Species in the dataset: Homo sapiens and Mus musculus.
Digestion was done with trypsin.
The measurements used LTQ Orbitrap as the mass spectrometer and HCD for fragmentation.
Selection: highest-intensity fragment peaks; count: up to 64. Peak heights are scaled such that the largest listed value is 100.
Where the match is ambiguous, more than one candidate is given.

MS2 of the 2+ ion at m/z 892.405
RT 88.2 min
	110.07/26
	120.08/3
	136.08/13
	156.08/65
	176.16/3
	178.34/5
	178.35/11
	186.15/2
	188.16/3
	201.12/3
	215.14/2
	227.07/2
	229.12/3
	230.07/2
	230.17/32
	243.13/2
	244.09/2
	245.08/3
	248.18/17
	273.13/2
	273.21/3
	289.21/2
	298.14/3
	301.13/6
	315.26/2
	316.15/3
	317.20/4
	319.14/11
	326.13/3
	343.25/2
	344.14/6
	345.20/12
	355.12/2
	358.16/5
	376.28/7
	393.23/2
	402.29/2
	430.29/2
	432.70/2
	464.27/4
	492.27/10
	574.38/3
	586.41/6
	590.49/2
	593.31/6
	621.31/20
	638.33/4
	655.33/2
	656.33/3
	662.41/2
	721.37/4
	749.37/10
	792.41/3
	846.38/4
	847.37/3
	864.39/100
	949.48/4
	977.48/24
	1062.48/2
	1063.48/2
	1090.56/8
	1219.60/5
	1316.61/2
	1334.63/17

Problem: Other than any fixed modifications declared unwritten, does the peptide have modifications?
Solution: Yes (a TMT 6/10/11-plex tag on the N-terminus).

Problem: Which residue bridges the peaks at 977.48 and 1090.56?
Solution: Between the peaks lies a gap of 113.08, matching leucine or isoleucine (L/I), for which the residue mass is 113.08.

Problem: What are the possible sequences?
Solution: [TMT6plex]-DFEQDILEDMYH
Assignment confidence: very strong

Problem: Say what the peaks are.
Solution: 864.39 b5 | 156.08 y1 | 230.17 whole tag | 110.07 immonium H | 977.48 b6 | 621.31 b3 | 1334.63 b9 | 136.08 immonium Y | 345.20 b1 | 319.14 y2 | 492.27 b2 | 749.37 b4 | 1090.56 b7 | 301.13 y2-H2O | 593.31 a3 | 358.16 int. LED | 1219.60 b8 | 317.20 a1 | 464.27 a2 | 721.37 a4 | 949.48 a6 | 846.38 b5-H2O | 120.08 immonium F | 229.12 int. DI | 847.37 b5-NH3 | 245.08 int. ED | 201.12 int. DI-CO | 244.09 int. QD | 243.13 int. LE | 227.07 int. ED-H2O | 1316.61 b9-H2O | 215.14 int. LE-CO

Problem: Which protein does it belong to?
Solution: Golgi-specific brefeldin A-resistance guanine nucleotide exchange factor 1 (GBF1, Q92538, Homo sapiens), residues 867 to 878 (shared; other genes: 1).

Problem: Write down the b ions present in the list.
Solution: b1, b2, b3, b4, b5, b6, b7, b8 and b9.

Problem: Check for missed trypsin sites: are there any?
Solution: No, none.